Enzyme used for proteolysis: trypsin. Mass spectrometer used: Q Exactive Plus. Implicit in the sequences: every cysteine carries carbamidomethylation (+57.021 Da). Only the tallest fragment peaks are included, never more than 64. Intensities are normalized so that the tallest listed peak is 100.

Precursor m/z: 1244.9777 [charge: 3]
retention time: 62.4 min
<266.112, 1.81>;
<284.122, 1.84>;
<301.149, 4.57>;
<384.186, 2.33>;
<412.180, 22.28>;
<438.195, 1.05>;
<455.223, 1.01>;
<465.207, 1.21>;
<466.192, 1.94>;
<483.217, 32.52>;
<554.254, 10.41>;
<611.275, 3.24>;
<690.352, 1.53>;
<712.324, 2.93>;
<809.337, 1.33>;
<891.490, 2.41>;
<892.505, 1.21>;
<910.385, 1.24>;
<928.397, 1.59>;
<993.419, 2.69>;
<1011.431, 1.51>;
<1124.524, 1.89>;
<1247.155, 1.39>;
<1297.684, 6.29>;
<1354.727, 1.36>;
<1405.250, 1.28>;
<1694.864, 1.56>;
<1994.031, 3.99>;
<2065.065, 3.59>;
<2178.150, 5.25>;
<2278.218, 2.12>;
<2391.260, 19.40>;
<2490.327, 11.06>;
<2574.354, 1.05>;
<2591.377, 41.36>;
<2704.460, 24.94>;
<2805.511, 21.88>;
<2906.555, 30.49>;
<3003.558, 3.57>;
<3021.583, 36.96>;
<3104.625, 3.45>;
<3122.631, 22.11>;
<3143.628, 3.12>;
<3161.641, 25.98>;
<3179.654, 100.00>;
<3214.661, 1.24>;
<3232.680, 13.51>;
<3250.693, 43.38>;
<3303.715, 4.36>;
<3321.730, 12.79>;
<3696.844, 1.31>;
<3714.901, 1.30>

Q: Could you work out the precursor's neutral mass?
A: 3731.911 Da, obtained as 3 × (m/z − 1.00728).

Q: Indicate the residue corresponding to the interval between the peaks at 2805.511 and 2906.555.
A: That is a gap of 101.044, so it matches threonine (T) (residue mass 101.048).

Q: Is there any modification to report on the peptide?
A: Yes, the peptide bears cyclisation to pyroglutamate on the N-terminus.

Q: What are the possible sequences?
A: (pyro)-QTAQAAGTDTTITVNVLAWLYAAVINGDRWFLNR
Conf.: 99%

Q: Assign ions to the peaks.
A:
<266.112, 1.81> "b3-H2O";
<284.122, 1.84> "b3";
<301.149, 4.57> "int. TAQ";
<384.186, 2.33> "a4";
<412.180, 22.28> "b4";
<438.195, 1.05> "?";
<455.223, 1.01> "a5";
<465.207, 1.21> "b5-H2O";
<466.192, 1.94> "b5-NH3";
<483.217, 32.52> "b5";
<554.254, 10.41> "b6";
<611.275, 3.24> "b7";
<690.352, 1.53> "?";
<712.324, 2.93> "b8";
<809.337, 1.33> "b9-H2O";
<891.490, 2.41> "y6";
<892.505, 1.21> "?";
<910.385, 1.24> "b10-H2O";
<928.397, 1.59> "b10";
<993.419, 2.69> "?";
<1011.431, 1.51> "b11-H2O";
<1124.524, 1.89> "b12-H2O";
<1247.155, 1.39> "?";
<1297.684, 6.29> "?";
<1354.727, 1.36> "?";
<1405.250, 1.28> "?";
<1694.864, 1.56> "y14";
<1994.031, 3.99> "y16";
<2065.065, 3.59> "y17";
<2178.150, 5.25> "y18";
<2278.218, 2.12> "?";
<2391.260, 19.40> "y20";
<2490.327, 11.06> "y21";
<2574.354, 1.05> "y22-NH3";
<2591.377, 41.36> "y22";
<2704.460, 24.94> "y23";
<2805.511, 21.88> "y24";
<2906.555, 30.49> "y25";
<3003.558, 3.57> "y26-H2O";
<3021.583, 36.96> "y26";
<3104.625, 3.45> "y27-H2O";
<3122.631, 22.11> "y27";
<3143.628, 3.12> "?";
<3161.641, 25.98> "y28-H2O";
<3179.654, 100.00> "y28";
<3214.661, 1.24> "?";
<3232.680, 13.51> "y29-H2O";
<3250.693, 43.38> "y29";
<3303.715, 4.36> "y30-H2O";
<3321.730, 12.79> "y30";
<3696.844, 1.31> "?";
<3714.901, 1.30> "?"

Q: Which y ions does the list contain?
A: y6, y14, y16, y17, y18, y20, y21, y22, y23, y24, y25, y26, y27, y28, y29 and y30.